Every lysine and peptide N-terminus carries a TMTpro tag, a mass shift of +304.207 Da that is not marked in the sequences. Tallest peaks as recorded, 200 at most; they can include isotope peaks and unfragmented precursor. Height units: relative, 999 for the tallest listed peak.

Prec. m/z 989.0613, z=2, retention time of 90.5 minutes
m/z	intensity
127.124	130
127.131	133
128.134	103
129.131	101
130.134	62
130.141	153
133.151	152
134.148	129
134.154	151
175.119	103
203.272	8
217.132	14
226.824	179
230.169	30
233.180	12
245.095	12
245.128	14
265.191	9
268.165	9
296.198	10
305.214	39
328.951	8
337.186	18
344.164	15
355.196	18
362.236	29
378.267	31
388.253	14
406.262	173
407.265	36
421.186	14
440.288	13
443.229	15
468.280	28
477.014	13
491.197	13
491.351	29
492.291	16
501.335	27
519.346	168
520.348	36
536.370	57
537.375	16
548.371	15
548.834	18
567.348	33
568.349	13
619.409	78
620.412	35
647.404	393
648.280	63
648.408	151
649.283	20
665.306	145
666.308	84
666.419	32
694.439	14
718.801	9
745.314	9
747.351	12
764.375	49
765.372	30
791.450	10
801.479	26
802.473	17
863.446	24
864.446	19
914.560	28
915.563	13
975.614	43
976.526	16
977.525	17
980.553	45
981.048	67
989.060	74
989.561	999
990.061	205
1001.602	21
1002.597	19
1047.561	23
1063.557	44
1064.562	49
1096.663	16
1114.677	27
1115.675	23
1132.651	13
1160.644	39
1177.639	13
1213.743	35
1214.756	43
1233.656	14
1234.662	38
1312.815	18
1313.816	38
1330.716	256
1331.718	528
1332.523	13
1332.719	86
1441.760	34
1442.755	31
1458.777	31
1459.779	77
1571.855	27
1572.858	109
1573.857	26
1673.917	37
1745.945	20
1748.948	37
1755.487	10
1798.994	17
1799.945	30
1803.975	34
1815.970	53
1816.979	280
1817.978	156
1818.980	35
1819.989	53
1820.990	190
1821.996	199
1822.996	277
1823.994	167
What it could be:
1. TLQPGLSLVVPFMDR: very high, 99%
Modifications: only the fixed ones
Monoisotopic mass: 1976.1090 Da
Precursor mass error: -0.5 ppm
Cleavages seen: 12 of 14
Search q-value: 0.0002
Neutral mass: 1976.108 Da
Order taken from the database: P11-F12, M13-D14
Marked peaks: y1 (175.119), y3 (421.186), y5 (665.306), y6 (764.375), y7 (863.446), y8 (976.526), y9 (1063.557), y11 (1233.656), y12 (1330.716), y13 (1458.777), y14 (1571.855), b1 (406.262), b2 (519.346), b3 (647.404), b5 (801.479), b6 (914.560), b7 (1001.602), b8 (1114.677), b9 (1213.743), b10 (1312.815), y5-NH3 (648.280), y6-NH3 (747.351), y13-NH3 (1441.760), b2-H2O (501.335), b8-H2O (1096.663), a1 (378.267), a2 (491.351), a3 (619.409), parent-NH3 2+ (980.553), parent 2+ (989.060), int(PF-CO) (217.132), int(PF) (245.128), int(PGL) (268.165), int(VVP) (296.198), int(PGLS) (355.196), int(PGLSL) (468.280), int(PFMD) (491.197), int(PGLSLV) (567.348), cleaved tag (305.214), reporter (127.124), reporter (127.131), reporter (128.134), reporter (129.131), reporter (130.134), reporter (130.141), reporter (133.151), reporter (134.148), reporter (134.154), b1 isotope (407.265), b2 isotope (520.348), int(PGLSLV) isotope (568.349), a3 isotope (620.412), b3 isotope (648.408), y5-NH3 isotope (649.283), y5 isotope (666.308), y6 isotope (765.372), y7 isotope (864.446), b6 isotope (915.563), y8 isotope (977.525), parent-NH3 2+ isotope (981.048), b7 isotope (1002.597), y9 isotope (1064.562), b8 isotope (1115.675), b9 isotope (1214.756), y13-NH3 isotope (1442.755)

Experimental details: The sample was digested using trypsin. Instrument for these spectra: Orbitrap Fusion Lumos.